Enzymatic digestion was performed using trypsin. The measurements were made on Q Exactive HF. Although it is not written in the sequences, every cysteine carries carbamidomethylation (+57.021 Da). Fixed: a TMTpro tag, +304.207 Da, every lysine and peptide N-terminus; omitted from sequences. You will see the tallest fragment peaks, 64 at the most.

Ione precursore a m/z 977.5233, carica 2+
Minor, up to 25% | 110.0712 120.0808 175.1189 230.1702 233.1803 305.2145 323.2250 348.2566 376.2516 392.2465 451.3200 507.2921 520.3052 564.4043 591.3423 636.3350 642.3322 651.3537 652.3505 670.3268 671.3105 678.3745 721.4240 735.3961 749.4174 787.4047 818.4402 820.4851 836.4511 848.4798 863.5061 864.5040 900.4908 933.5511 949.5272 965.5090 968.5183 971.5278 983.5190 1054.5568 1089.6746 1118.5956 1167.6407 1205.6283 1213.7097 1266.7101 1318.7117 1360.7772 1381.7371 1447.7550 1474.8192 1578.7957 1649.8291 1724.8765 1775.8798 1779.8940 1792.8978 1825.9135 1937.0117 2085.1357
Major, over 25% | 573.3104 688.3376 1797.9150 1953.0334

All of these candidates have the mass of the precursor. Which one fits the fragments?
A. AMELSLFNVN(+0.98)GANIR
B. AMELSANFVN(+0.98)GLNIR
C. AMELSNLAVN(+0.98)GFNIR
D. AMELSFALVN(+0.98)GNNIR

D. How many b and y ions match? 13 for A, 12 for B, 12 for C and 21 for D.

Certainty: 99%
Peaks accounted for: 175.12 -> y1+ +R | 573.31 -> y5+ | 688.34 -> y6+ +N(+0.98) | 787.40 -> y7+ +V | 900.49 -> y8+ +L | 971.53 -> y9+ +A | 1118.60 -> y10+ +F | 1205.63 -> y11+ +S | 1318.71 -> y12+ +L | 1447.76 -> y13+ +E | 1578.80 -> y14+ +M | 376.25 -> b1+ +A | 507.29 -> b2+ +M | 636.34 -> b3+ +E | 749.42 -> b4+ +L | 836.45 -> b5+ +S | 983.52 -> b6+ +F | 1054.56 -> b7+ +A | 1167.64 -> b8+ +L | 1266.71 -> b9+ +V | 1381.74 -> b10+ +N(+0.98) | 671.31 -> y6-NH3+ | 818.44 -> b5-H2O+ | 965.51 -> b6-H2O+ | 1649.83 -> b13-NH3+ | 348.26 -> a1+ | 721.42 -> a4+ | 968.52 -> precursor-H2O++ | 120.08 -> F immonium | 305.21 -> whole tag